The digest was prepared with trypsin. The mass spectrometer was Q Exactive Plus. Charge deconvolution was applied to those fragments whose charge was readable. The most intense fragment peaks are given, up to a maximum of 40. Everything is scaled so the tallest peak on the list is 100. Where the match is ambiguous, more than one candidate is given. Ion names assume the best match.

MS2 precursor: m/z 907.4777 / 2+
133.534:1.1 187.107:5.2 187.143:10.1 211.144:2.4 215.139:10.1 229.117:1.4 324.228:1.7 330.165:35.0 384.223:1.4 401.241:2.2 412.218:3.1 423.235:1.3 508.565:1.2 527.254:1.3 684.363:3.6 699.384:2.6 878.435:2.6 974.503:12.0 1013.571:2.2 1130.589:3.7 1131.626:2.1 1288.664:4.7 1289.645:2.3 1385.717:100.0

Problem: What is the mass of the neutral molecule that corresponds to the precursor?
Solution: 1812.941 Da [(m/z − 1.00728) × 2].

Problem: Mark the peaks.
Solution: [(423.235, "y_3"), (699.384, "y_5"), (974.503, "y_7"), (1130.589, "y_9"), (1288.664, "y_11"), (1385.717, "y_12"), (215.139, "b_2"), (330.165, "b_3"), (684.363, "b_7"), (187.143, "a_2"), (229.117, "int LD"), (412.218, "int PGTGV")]

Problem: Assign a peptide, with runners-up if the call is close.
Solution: TLDVPGTGVFQYITFR [99%]

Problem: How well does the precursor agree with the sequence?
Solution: The mass error is -0.1 ppm, as the calculated m/z is 907.4778.

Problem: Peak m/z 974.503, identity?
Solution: The signal at m/z 974.503 is annotated y_7: the last 7 residues (FQYITFR), charge 1+.

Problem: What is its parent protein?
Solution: Phospho-N-acetylmuramoyl-pentapeptide-transferase (mraY, A5FIY0), residues 12 to 27.